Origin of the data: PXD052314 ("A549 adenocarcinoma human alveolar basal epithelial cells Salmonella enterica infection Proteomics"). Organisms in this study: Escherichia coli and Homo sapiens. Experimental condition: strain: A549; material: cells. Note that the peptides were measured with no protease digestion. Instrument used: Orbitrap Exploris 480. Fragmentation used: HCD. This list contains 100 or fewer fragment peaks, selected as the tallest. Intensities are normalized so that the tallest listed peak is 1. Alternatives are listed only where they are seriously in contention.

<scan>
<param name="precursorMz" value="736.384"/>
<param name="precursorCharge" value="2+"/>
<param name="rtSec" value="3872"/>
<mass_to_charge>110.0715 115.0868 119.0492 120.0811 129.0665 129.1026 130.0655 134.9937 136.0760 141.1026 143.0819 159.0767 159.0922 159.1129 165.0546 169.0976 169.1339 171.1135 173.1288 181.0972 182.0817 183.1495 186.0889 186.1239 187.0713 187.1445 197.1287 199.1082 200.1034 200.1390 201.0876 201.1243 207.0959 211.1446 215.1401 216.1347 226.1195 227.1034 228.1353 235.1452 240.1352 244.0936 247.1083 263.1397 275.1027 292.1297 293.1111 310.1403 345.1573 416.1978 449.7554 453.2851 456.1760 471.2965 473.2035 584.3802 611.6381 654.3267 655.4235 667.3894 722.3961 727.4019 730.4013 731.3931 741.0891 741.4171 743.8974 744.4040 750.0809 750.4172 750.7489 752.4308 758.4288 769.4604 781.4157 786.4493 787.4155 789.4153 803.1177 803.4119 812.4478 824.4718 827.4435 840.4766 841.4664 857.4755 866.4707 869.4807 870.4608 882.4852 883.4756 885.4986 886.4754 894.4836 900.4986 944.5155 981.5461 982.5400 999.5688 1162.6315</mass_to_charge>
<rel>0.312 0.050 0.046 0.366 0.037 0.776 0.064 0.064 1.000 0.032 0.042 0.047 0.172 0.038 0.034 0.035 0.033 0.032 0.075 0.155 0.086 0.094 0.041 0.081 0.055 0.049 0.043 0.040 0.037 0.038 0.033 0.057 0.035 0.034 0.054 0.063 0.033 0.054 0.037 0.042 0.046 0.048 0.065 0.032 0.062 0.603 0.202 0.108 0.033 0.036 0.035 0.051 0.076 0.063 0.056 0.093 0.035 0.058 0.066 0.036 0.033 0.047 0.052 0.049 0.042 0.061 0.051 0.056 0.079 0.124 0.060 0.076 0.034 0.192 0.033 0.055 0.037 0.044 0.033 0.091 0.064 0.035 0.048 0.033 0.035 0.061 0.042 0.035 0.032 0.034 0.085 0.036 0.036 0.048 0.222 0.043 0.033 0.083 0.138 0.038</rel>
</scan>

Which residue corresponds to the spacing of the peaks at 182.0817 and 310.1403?
They sit 128.0586 apart, and that matches glutamine (Q) (residue mass 128.0586).

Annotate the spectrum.
182.0817 (y1); 310.1403 (y2); 473.2035 (y3); 143.0819 (b2); 471.2965 (b5); 584.3802 (b6); 769.4604 (b8); 900.4986 (b9); 999.5688 (b10); 1162.6315 (b11); 292.1297 (y2-H2O); 293.1111 (y2-NH3); 456.1760 (y3-NH3); 453.2851 (b5-H2O); 752.4308 (b8-NH3); 882.4852 (b9-H2O); 883.4756 (b9-NH3); 982.5400 (b10-NH3); 115.0868 (a2); 345.1573 (int NMV); 416.1978 (int ANMV); 136.0760 (immonium Y)

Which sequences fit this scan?
- AASKLLANMVYQY | 99%

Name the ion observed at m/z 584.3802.
The peak at m/z 584.3802 comes from b6, that is, the first 6 residues (AASKLL), charge 1+.

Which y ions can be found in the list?
y1, y2 and y3.

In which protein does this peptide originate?
Proteasome subunit beta type-5 (PSMB5, P28074, Homo sapiens), residues 137 to 149.

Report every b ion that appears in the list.
b2, b5, b6, b8, b9, b10 and b11.